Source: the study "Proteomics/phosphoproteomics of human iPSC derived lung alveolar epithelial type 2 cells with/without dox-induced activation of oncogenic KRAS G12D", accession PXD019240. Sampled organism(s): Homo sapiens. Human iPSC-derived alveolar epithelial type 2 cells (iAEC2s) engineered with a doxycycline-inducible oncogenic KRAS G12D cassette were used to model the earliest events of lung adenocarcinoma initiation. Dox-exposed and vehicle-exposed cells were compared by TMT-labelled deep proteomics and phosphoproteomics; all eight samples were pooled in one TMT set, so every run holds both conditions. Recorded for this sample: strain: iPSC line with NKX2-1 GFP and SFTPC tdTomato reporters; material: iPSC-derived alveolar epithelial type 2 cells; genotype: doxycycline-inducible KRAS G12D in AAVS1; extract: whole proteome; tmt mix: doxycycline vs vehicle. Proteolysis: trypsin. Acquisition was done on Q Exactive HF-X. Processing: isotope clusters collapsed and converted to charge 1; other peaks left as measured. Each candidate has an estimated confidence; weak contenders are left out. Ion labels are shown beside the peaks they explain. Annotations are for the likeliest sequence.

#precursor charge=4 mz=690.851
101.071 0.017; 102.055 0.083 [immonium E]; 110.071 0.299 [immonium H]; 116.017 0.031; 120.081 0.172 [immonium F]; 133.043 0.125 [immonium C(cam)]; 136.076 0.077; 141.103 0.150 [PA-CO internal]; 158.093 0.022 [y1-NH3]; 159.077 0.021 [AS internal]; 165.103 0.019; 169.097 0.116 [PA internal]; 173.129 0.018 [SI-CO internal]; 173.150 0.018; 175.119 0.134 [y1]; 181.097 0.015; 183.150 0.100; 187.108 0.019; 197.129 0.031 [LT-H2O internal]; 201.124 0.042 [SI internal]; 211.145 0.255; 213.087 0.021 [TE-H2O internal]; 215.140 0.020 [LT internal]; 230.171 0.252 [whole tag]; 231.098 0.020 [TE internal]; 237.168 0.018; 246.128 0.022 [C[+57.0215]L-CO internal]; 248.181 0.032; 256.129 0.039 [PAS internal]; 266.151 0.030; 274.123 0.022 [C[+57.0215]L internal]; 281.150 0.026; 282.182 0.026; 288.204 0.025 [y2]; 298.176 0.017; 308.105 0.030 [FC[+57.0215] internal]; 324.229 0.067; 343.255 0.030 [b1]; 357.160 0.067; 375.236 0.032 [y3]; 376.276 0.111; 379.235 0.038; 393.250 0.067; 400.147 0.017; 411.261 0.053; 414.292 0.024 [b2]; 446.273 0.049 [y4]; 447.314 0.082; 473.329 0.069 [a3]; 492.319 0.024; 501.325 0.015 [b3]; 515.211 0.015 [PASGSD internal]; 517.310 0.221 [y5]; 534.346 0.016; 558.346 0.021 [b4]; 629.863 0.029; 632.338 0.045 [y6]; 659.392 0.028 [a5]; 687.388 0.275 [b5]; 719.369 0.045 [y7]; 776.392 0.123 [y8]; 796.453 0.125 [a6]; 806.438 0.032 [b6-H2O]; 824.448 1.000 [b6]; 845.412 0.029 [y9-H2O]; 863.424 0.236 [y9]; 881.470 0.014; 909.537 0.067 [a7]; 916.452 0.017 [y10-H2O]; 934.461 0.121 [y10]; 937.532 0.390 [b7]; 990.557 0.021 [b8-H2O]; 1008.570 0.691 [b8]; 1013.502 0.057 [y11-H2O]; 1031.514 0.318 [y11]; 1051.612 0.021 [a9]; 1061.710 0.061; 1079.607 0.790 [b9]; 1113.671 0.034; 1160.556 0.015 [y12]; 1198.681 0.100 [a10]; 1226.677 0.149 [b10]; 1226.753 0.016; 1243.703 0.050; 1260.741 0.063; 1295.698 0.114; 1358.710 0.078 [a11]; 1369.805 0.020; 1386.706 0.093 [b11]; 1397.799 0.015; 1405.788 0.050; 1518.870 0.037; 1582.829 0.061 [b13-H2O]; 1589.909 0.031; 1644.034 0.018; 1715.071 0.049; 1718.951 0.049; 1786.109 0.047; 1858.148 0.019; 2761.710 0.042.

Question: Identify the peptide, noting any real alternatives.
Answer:
1. [+229.1629]-LASGEHIAAFC[+57.0215]LTEPASGSDAASIR (confidence 0.99)

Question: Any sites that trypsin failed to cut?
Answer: Missed cleavages: none.

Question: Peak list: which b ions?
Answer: b1, b2, b3, b4, b5, b6, b7, b8, b9, b10 and b11.